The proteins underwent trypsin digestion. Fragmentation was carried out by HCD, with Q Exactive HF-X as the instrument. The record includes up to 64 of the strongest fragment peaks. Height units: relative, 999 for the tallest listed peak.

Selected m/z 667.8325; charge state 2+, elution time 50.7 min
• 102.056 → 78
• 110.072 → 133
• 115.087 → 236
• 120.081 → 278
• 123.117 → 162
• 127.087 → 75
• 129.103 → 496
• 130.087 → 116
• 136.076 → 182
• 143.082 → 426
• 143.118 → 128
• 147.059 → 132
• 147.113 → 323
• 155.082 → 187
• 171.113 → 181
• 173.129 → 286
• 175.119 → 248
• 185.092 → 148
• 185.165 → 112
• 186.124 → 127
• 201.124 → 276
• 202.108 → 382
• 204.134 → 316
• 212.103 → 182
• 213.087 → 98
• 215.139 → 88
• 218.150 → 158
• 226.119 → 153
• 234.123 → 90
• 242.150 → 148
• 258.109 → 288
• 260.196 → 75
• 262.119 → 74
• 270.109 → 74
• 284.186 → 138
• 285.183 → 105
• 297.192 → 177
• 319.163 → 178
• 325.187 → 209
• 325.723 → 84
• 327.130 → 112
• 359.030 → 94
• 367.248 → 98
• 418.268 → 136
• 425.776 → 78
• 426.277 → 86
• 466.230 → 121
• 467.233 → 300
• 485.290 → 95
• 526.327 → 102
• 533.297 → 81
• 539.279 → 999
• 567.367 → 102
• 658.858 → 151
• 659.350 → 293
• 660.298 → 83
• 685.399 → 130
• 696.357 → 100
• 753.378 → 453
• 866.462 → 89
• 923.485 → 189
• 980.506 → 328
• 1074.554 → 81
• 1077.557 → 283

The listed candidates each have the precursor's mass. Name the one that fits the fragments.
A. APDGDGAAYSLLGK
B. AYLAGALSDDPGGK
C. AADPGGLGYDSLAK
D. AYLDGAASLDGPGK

C: AADPGGLGYDSLAK. Matches (b and y ions) = 2 for A, 2 for B, 13 for C and 2 for D.

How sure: 99%
Labelled peaks:
147.113  y1
218.150  y2
418.268  y4
533.297  y5
696.357  y6
753.378  y7
866.462  y8
923.485  y9
980.506  y10
1077.557  y11
539.279  y11²⁺
143.082  b2
258.109  b3
129.103  y1-H2O
130.087  y1-NH3
201.124  y2-NH3
115.087  a2
212.103  internal-PGG
270.109  internal-DPG
325.187  internal-PGGL
327.130  internal-DPGG
136.076  imm Y